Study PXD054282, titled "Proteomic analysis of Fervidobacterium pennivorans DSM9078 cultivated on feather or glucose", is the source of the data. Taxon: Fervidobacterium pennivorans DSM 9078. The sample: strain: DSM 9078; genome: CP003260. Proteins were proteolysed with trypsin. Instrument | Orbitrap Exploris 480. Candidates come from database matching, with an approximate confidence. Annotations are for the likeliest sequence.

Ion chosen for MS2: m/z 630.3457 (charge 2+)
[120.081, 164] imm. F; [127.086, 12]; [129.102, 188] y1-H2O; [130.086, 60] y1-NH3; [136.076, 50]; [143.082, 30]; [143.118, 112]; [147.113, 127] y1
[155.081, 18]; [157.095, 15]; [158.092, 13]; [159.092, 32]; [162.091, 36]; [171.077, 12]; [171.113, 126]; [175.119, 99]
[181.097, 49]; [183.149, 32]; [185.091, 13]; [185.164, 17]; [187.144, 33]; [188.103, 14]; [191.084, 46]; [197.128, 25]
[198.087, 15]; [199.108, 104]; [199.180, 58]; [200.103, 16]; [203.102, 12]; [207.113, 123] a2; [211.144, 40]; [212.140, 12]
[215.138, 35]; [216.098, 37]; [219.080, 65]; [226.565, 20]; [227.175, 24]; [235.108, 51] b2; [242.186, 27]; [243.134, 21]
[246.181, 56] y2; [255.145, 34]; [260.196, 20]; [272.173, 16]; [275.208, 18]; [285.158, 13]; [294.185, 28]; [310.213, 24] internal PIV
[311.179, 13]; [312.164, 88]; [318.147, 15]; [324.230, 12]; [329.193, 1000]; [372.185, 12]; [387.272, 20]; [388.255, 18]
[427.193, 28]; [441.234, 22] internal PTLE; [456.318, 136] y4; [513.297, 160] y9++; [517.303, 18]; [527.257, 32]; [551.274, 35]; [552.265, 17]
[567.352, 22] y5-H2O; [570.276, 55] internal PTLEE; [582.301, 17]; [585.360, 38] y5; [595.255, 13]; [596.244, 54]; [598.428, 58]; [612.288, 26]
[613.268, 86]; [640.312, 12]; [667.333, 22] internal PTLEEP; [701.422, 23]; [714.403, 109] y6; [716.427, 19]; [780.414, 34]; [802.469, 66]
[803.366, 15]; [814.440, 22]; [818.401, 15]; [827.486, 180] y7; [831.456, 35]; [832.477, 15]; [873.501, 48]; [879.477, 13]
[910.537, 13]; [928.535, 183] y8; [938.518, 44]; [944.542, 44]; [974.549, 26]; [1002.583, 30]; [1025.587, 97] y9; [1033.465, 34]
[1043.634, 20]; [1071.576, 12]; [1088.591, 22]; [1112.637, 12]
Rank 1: FSPTLEEPIVK
Probability: 99%
Precursor error: -3.2 ppm | Intensity explained: 34% | Cleavages seen: 8 of 10 | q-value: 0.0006 | Protein's organism: Fervidobacterium pennivorans